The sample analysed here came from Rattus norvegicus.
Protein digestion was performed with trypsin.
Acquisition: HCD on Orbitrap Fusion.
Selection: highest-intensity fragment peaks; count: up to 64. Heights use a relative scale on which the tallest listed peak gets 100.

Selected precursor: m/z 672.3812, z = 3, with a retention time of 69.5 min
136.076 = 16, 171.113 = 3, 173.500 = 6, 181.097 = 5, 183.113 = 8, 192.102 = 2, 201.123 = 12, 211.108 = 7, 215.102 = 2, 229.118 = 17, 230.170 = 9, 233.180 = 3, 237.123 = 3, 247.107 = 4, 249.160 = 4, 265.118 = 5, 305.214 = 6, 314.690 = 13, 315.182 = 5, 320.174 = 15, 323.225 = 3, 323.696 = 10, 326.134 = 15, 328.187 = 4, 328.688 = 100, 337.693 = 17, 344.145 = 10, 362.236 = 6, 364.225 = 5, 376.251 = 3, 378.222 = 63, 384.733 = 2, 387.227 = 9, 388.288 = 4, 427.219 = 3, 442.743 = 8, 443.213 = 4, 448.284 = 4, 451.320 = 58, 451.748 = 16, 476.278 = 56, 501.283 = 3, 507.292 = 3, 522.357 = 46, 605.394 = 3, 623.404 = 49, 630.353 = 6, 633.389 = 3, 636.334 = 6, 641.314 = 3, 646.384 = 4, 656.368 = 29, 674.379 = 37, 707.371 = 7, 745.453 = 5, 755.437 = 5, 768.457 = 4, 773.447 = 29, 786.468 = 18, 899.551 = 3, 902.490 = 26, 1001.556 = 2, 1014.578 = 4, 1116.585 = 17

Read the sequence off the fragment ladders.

Neutral mass 2014.122 Da (precursor m/z 672.3812, 3+).

From the C-terminus, the y series, with water plus one proton (19.018) as its origin:
y1 451.320: +432.302 = K(+304.21)
y2 522.357: +71.037 = A
y3 623.404: +101.047 = T
y4 786.468: +163.064 = Y
y5 899.551: +113.083 = L/I
y6 1014.578: +115.027 = D
What remains between the final y ion and the whole peptide (MH+)? 1000.55 = a gap (residues unknown)

b ions read from the N-terminal end; the starting point is a proton (1.007):
b1 362.236: +361.229 = G with the terminal +304.21
b2 476.278: +114.042 = N
b4 674.379: +198.101 = perhaps P + T (order unknown)
b5 773.447: +99.068 = V
b6 902.490: +129.043 = E
b7 1001.556: +99.066 = V
b8 1116.585: +115.029 = D

These singly charged ions give only part of the sequence: (tmtpro)-GN(198.101 Da)VEVDLYTAK(tmtpro). I and L are not distinguished.

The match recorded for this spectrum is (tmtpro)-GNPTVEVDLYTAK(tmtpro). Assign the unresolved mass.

PT accounts for the 198.101 gap (calc. 198.100).
Calculated mass 2014.123 Da; observed 2014.122 Da.

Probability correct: 0.99
Peak labels:
136.076: imm(Y)
183.113: int TV-H2O
201.123: int TV
211.108: int VE-H2O
215.102: int VD
229.118: int VE
237.123: int YT-CO
247.107: int YT-H2O
265.118: int YT
305.214: cleaved tag
326.134: int EVD-H2O
328.187: int VEV
344.145: int EVD
362.236: b1
384.733: y4-H2O++
427.219: int PTVE
443.213: int VEVD
448.284: a2
451.320: y1
476.278: b2
522.357: y2
605.394: y3-H2O
623.404: y3
641.314: int PTVEVD
646.384: a4
656.368: b4-H2O
674.379: b4
745.453: a5
755.437: b5-H2O
768.457: y4-H2O
773.447: b5
786.468: y4
899.551: y5
902.490: b6
1001.556: b7
1014.578: y6
1116.585: b8